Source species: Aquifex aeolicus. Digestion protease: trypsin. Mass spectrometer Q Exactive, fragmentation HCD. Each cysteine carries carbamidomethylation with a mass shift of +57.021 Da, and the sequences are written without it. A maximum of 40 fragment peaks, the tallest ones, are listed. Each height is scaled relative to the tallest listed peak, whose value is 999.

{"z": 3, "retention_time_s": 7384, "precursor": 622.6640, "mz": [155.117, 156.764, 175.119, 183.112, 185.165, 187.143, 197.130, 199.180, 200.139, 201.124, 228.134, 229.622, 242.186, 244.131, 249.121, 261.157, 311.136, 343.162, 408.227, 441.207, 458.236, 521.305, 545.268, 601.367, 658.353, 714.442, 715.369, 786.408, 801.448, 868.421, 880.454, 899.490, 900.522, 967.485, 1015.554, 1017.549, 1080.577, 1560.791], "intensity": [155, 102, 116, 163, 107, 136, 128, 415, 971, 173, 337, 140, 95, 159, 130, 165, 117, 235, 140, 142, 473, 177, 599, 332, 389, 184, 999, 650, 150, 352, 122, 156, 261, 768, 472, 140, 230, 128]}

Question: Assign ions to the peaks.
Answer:
  175.119 y1 +R
  458.236 y4 +PGE
  229.622 y4^2
  545.268 y5 +S
  658.353 y6 +L
  715.369 y7 +G
  786.408 y8 +A
  899.490 y9 +L
  242.186 b2 +KL
  868.421 b7
  967.485 b8 +V
  1080.577 b9 +L
  441.207 y4-17
  183.112 internal LS-18
  201.124 internal LS

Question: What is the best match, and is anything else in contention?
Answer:
#1 KLGNYYEVLAGLSPGER | 99%

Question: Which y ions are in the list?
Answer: y1, y4, y5, y6, y7, y8 and y9.